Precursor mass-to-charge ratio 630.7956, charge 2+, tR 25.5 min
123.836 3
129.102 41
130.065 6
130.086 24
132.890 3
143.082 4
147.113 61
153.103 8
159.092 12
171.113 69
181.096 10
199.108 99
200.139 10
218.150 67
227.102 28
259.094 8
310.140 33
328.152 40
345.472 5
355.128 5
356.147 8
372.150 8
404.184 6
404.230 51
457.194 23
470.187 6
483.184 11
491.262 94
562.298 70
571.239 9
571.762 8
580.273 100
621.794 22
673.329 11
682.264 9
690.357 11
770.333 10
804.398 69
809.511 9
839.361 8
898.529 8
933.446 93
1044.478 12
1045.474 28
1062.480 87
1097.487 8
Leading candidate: TPEENQASWAK [confident]
Precursor error: -1.3 ppm; Intensity explained: 92%; Bonds covered: 10 of 10; Protein: Jupiter microtubule associated homolog 1 (JPT1, Q9UK76); Organism: Homo sapiens; Observed mass: 1259.577 Da
Fragment ions: y1-H2O at 129.102; y1-NH3 at 130.086; y1 at 147.113; immonium W at 159.092; a2 at 171.113; b2-H2O at 181.096; b2 at 199.108; y2-H2O at 200.139; y2 at 218.150; int. PE at 227.102; int. EE at 259.094; b3-H2O at 310.140; b3 at 328.152; int. PEE at 356.147; int. ENQ at 372.150; y3 at 404.230; b4 at 457.194; int. PEEN at 470.187; y4 at 491.262; y5 at 562.298; b5 at 571.239; y10-NH3++ at 571.762; y10++ at 580.273; precursor-H2O++ at 621.794; y6-NH3 at 673.329; b6-NH3 at 682.264; y6 at 690.357; b7 at 770.333; y7 at 804.398; b8-H2O at 839.361; y8 at 933.446; y9-H2O at 1044.478; y9 at 1062.480

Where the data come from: organism=Homo sapiens. Fragmentation = HCD.